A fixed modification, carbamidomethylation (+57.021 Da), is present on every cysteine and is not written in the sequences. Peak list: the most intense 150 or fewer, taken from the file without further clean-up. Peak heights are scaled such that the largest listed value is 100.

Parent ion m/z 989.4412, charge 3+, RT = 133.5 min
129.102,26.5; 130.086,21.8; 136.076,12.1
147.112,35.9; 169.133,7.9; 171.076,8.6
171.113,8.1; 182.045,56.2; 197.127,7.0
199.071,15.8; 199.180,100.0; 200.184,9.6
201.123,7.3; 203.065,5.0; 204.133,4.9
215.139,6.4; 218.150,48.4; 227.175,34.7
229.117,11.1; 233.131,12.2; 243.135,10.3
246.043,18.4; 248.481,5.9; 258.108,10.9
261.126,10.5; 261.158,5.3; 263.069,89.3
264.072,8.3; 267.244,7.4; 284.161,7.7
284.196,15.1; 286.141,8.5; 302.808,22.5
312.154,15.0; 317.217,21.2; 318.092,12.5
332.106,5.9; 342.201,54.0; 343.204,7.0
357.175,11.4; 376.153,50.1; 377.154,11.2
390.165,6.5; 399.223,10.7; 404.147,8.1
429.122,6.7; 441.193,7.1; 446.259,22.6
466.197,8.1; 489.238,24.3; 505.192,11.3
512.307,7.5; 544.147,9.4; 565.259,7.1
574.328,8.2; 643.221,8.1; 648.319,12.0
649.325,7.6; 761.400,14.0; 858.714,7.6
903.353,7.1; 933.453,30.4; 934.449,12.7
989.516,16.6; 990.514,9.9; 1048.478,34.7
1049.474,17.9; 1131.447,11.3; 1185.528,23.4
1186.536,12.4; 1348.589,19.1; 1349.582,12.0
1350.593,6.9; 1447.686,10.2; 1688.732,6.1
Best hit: LIDM(ox)LEDSDDVQEVYHN(deam)GDISDEVAK, firm
Modified residues: oxidation on M4 and deamidation on N17
Calculated monoisotopic mass: 2965.3023 Da
Error: -0.2 ppm
Intensity explained: 73%
Backbone bonds with an ion: 14 of 25
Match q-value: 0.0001
From protein: Probable transcriptional regulatory protein PMI1113 (PMI1113, B4ETP5)
Residues: 220-245
Protein's organism: Proteus mirabilis
Stretches of unproven order: L5-E13, G18-D19, S21-D22
Peak identities:
y1-H2O	129.10
y1-NH3	130.09
imm Y	136.08
y1	147.11
int(VA)	171.11
a2	199.18
a2 13C	200.18
y2-NH3	201.12
int(DS)	203.07
int(LE-CO)	215.14
y2	218.15
b2	227.18
int(ID)	229.12
int(M(ox)L-CO)	233.13
int(LE)	243.14
int(QE)	258.11
int(M(ox)L)	261.13
int(DM(ox))	263.07
int(DM(ox)) 13C	264.07
int(GDI)	286.14
y3	317.22
int(DSD)	318.09
int(EDS)	332.11
b3	342.20
b3 13C	343.20
int(VQE)	357.18
int(IDM(ox))	376.15
int(IDM(ox)) 13C	377.15
int(M(ox)LE)	390.17
y4	446.26
b4	489.24
int(DM(ox)LE)	505.19
y6	648.32
y6 13C	649.33
y7	761.40
y9	933.45
y9 13C	934.45
y10	1048.48
y10 13C	1049.47
y11	1185.53
y11 13C	1186.54
y12	1348.59
y12 13C	1349.58
y12 13C2	1350.59
y13	1447.69

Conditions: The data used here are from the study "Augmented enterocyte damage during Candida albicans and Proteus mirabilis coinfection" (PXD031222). The study covers Candida albicans and Proteus mirabilis HI4320. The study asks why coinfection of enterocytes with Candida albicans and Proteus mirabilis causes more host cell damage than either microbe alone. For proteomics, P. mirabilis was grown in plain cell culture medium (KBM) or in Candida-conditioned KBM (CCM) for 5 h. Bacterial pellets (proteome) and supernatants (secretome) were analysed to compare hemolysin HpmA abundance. Sample details: strain: HI4320; medium: KBM cell culture medium; treatment: none (unconditioned medium); time: 5 h. enzyme=trypsin. Measured on Q Exactive HF.